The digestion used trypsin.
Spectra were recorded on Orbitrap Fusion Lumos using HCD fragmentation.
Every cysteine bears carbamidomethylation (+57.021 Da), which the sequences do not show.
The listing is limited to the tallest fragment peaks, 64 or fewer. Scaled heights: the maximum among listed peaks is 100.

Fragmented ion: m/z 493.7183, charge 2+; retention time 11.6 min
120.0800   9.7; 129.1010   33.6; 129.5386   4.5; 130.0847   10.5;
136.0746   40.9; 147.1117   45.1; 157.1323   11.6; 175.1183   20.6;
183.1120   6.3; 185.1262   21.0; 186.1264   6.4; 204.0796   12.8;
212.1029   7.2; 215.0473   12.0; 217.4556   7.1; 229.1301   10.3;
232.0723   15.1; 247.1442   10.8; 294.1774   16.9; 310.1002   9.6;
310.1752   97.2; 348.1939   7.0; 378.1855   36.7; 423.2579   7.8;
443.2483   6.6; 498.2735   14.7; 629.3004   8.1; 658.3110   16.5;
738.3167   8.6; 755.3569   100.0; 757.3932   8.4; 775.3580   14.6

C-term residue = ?
R = arginine.

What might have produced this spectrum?
ACPCSHVR
Confidence: secure

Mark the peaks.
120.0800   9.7 [none]; 129.1010   33.6 [none]; 129.5386   4.5 [none]; 130.0847   10.5 [none];
136.0746   40.9 [none]; 147.1117   45.1 [none]; 157.1323   11.6 [none]; 175.1183   20.6 [y1];
183.1120   6.3 [none]; 185.1262   21.0 [none]; 186.1264   6.4 [none]; 204.0796   12.8 [a2];
212.1029   7.2 [none]; 215.0473   12.0 [none]; 217.4556   7.1 [none]; 229.1301   10.3 [none];
232.0723   15.1 [b2]; 247.1442   10.8 [none]; 294.1774   16.9 [none]; 310.1002   9.6 [none];
310.1752   97.2 [none]; 348.1939   7.0 [none]; 378.1855   36.7 [y6^2]; 423.2579   7.8 [none];
443.2483   6.6 [none]; 498.2735   14.7 [y4]; 629.3004   8.1 [none]; 658.3110   16.5 [y5];
738.3167   8.6 [none]; 755.3569   100.0 [y6]; 757.3932   8.4 [none]; 775.3580   14.6 [none]

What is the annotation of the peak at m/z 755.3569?
Identity of m/z 755.3569: y6 - the last 6 residues (PCSHVR), charge 1+.